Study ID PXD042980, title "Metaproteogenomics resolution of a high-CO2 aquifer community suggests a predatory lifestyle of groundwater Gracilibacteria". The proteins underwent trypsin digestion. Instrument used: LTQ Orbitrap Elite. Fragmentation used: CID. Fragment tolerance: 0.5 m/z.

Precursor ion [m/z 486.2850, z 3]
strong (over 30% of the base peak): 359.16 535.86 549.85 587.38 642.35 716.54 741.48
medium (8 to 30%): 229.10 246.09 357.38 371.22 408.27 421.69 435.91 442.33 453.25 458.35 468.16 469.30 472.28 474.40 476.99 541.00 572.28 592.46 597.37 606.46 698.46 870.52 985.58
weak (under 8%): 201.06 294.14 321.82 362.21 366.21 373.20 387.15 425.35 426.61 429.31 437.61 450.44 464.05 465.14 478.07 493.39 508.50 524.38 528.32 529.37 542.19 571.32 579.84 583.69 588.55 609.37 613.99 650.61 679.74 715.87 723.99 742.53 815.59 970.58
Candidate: AKLESIVEDLIAR
Confidence: more likely than not
Other possibilities: AKLESLVEDLIAR (less likely)
Leucine and isoleucine cannot be told apart here.
Assigned peaks under the best match: y2-NH3 (229.10), y2 (246.09), b6++ (321.82), y3 (359.16), b7++ (371.22), y7++ (408.27), b4-NH3 (425.35), b8++ (435.91), b4 (442.33), y4 (472.28), b9++ (493.39), y9++ (508.50), b10-H2O++ (541.00), b10++ (549.85), y5 (587.38), y5 13C (588.55), b11-H2O++ (597.37), b11++ (606.46), b6 or b12++ (642.35), y6 (716.54), b7 (741.48), b7 13C (742.53), y7 (815.59), b8 (870.52), b9 (985.58)